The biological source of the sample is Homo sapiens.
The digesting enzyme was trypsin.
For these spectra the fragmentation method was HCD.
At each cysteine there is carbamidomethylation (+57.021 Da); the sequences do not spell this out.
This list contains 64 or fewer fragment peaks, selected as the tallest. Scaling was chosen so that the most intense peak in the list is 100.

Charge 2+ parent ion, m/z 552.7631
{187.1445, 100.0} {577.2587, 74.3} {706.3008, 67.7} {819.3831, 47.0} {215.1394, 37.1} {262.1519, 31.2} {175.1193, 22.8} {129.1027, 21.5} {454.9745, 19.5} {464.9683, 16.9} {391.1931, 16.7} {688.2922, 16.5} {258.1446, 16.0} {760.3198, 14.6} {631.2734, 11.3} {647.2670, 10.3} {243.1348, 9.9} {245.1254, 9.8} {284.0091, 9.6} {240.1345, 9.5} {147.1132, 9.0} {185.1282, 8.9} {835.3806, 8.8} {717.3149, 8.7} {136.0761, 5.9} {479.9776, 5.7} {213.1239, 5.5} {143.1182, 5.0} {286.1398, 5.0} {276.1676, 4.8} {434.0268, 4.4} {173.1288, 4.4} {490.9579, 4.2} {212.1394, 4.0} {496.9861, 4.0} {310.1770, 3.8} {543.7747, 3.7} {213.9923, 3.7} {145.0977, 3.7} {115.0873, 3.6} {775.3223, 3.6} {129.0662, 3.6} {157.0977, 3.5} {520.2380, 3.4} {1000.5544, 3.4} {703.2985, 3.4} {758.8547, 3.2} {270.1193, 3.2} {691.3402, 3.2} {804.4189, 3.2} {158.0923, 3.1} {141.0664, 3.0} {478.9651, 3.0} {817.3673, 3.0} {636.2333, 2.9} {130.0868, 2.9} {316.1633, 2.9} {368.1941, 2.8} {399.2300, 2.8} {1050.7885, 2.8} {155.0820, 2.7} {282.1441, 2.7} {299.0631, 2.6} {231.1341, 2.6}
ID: (+43.01)-Q(+0.98)LLEGEESR [firm]
Species: Homo sapiens; Measured neutral mass: 1103.512 Da; Order taken from the database: Q1-L2
Peaks accounted for:
{187.1445, 100.0} [n/a] {577.2587, 74.3} [y5] {706.3008, 67.7} [y6] {819.3831, 47.0} [y7] {215.1394, 37.1} [int. LE-CO] {262.1519, 31.2} [y2] {175.1193, 22.8} [y1] {129.1027, 21.5} [n/a] {454.9745, 19.5} [n/a] {464.9683, 16.9} [n/a] {391.1931, 16.7} [y3] {688.2922, 16.5} [y6-H2O] {258.1446, 16.0} [a2] {760.3198, 14.6} [n/a] {631.2734, 11.3} [n/a] {647.2670, 10.3} [n/a] {243.1348, 9.9} [int. LE] {245.1254, 9.8} [y2-NH3] {284.0091, 9.6} [n/a] {240.1345, 9.5} [n/a] {147.1132, 9.0} [n/a] {185.1282, 8.9} [n/a] {835.3806, 8.8} [n/a] {717.3149, 8.7} [n/a] {136.0761, 5.9} [n/a] {479.9776, 5.7} [n/a] {213.1239, 5.5} [n/a] {143.1182, 5.0} [n/a] {286.1398, 5.0} [b2] {276.1676, 4.8} [n/a] {434.0268, 4.4} [n/a] {173.1288, 4.4} [n/a] {490.9579, 4.2} [n/a] {212.1394, 4.0} [n/a] {496.9861, 4.0} [n/a] {310.1770, 3.8} [n/a] {543.7747, 3.7} [n/a] {213.9923, 3.7} [n/a] {145.0977, 3.7} [n/a] {115.0873, 3.6} [n/a] {775.3223, 3.6} [n/a] {129.0662, 3.6} [n/a] {157.0977, 3.5} [n/a] {520.2380, 3.4} [y4] {1000.5544, 3.4} [n/a] {703.2985, 3.4} [n/a] {758.8547, 3.2} [n/a] {270.1193, 3.2} [n/a] {691.3402, 3.2} [n/a] {804.4189, 3.2} [n/a] {158.0923, 3.1} [y1-NH3] {141.0664, 3.0} [n/a] {478.9651, 3.0} [n/a] {817.3673, 3.0} [n/a] {636.2333, 2.9} [n/a] {130.0868, 2.9} [n/a] {316.1633, 2.9} [n/a] {368.1941, 2.8} [n/a] {399.2300, 2.8} [n/a] {1050.7885, 2.8} [n/a] {155.0820, 2.7} [n/a] {282.1441, 2.7} [n/a] {299.0631, 2.6} [n/a] {231.1341, 2.6} [n/a]